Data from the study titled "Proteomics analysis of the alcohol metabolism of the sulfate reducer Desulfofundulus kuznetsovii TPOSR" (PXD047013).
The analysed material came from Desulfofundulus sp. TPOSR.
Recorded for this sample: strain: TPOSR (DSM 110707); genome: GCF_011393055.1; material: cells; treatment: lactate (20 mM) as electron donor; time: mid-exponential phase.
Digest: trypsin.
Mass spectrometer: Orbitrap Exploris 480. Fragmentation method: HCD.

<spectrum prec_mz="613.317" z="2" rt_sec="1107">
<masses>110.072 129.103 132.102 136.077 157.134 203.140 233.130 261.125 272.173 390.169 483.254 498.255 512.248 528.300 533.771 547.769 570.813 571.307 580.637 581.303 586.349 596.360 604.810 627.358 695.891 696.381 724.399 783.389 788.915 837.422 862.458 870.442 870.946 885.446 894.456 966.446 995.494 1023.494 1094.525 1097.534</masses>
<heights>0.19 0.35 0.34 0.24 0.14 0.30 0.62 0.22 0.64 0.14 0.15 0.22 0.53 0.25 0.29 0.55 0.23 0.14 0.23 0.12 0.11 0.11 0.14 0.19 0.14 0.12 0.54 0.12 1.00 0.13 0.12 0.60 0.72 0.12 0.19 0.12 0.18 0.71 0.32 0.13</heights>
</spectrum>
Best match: KYRPEYGEAL [0.99]
Monoisotopic mass: 1224.6139 Da
Intensity explained: 35%
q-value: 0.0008
Peptide ends: one end was not made by the enzyme
Annotated peaks: b8 = 1023.494, b9(2+) = 547.769, b8(2+) = 512.248, y1 = 132.102, b9 = 1094.525, y2 = 203.140, b4-NH3 = 528.300, imm Y = 136.077, b7 = 894.456, a8 = 995.494, internal-PEY = 390.169, prec-NH3(2+) = 604.810, y9 = 1097.534, b6 = 837.422